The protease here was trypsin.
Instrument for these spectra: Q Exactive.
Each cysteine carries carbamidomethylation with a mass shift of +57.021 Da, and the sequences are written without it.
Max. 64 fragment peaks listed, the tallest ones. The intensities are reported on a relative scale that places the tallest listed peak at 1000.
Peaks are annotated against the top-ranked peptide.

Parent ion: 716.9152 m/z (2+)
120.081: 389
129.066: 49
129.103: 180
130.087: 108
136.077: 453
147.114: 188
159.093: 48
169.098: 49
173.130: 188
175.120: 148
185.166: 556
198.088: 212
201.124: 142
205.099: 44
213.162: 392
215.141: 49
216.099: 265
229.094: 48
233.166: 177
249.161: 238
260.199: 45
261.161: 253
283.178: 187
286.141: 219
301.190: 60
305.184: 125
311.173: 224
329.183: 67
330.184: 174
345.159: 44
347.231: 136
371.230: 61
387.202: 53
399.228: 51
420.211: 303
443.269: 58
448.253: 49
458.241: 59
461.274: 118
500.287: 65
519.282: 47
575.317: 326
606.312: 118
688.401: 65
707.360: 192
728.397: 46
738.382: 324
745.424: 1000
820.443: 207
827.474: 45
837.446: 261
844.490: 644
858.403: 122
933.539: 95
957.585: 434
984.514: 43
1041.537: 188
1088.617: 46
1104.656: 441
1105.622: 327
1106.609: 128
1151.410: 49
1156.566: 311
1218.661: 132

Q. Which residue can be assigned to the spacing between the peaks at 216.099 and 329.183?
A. Difference 113.084, in line with leucine or isoleucine (L/I) (residue mass 113.084).

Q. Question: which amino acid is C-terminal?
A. Residue: lysine (K).

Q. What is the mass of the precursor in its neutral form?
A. 1431.816 Da, i.e. (m/z − 1.00728) × 2.

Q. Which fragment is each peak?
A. 147.11 = y1; 260.20 = y2; 347.23 = y3; 461.27 = y4; 575.32 = y5; 844.49 = y8; 957.59 = y9; 1104.66 = y10; 129.07 = b2; 216.10 = b3; 329.18 = b4; 688.40 = b7; 745.42 = b8; 129.10 = y1-H2O; 130.09 = y1-NH3; 443.27 = y4-H2O; 728.40 = y7-NH3; 827.47 = y8-NH3; 198.09 = b3-H2O; 311.17 = b4-H2O; 458.24 = b5-H2O; 301.19 = a4; 173.13 = internal SI-CO; 185.17 = internal LV-CO; 201.12 = internal SI; 213.16 = internal LV; 229.09 = internal NN; 233.17 = internal IF-CO; 261.16 = internal IF; 120.08 = imm(F)

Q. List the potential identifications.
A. GASIFLVGINNSIK (confidence 99%)

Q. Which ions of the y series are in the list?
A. y1, y2, y3, y4, y5, y8, y9 and y10.

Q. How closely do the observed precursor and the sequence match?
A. The deviation from the calculated m/z of 716.9116 is +5.1 ppm.

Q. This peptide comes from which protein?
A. Probable inactive shikimate kinase like 1, chloroplastic (SKL1, Q9LW20), residues 89 to 102.